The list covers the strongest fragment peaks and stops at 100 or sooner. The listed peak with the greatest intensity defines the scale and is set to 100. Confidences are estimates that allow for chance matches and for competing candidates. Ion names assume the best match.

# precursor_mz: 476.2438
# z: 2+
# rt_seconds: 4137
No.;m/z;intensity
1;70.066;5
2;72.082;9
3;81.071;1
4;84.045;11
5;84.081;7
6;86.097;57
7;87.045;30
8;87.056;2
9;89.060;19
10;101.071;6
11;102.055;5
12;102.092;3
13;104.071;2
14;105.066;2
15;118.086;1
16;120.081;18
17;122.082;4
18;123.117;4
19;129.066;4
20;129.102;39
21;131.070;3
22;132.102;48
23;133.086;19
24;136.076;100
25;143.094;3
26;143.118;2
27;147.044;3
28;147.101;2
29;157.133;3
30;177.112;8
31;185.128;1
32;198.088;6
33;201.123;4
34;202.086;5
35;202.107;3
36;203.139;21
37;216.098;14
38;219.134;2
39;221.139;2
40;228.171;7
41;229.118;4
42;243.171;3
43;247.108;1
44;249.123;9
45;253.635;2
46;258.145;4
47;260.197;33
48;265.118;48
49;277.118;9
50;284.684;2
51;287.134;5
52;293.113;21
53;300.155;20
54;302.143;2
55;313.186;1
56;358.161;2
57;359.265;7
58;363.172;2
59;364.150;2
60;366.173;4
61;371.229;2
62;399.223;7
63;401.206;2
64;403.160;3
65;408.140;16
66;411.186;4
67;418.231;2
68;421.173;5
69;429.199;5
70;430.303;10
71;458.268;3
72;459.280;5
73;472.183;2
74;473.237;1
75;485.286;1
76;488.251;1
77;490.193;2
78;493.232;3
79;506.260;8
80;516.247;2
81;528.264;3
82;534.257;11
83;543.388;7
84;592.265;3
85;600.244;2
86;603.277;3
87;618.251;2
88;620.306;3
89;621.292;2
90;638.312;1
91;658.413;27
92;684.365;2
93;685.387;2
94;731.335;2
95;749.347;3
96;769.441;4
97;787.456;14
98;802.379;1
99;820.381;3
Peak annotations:
86.097  imm L/I
132.102  y1
203.139  y2
120.081  imm F
84.045  imm E-H2O
534.257  b5
249.123  a2
277.118  b2
506.260  a5
101.071  imm Q
287.134  int SQA
102.055  imm E
421.173  b4
258.145  int SGI
749.347  b7
820.381  b8
603.277  b6-H2O
403.160  b4-H2O
731.335  b7-H2O
621.292  b6
364.150  b3
516.247  b5-H2O
401.206  y4-NH3
418.231  y4
313.186  y3-H2O
185.128  y2-H2O
802.379  b8-H2O
First choice: FESGISQAL [0.99]
Modifications: none
Elemental formula: C42H66N10O15
Calculated monoisotopic mass: 950.4709 Da
Error: +2.2 ppm
Share of listed intensity explained: 29%
Bond coverage: 7 of 8
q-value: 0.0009
From protein: Small ribosomal subunit protein eS7 (RPS7, P62081)
Residues: 19-27
Precursor neutral mass: 950.473 Da

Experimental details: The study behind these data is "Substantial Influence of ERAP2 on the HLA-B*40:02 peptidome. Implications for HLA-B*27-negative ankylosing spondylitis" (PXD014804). Derived from Homo sapiens. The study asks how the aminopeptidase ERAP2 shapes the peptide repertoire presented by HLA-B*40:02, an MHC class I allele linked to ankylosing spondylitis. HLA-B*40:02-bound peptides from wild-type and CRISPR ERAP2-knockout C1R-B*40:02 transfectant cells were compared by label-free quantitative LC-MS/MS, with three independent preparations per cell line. Sample conditions: strain: HMy2.C1R transfected with HLA-B*40:02; material: B lymphoblastoid cells; extract: HLA class I-bound peptides (W6/32 immunoaffinity, acid elution). No enzymatic digestion preceded the measurement of these peptides. MS/MS on Q Exactive, fragmentation by HCD.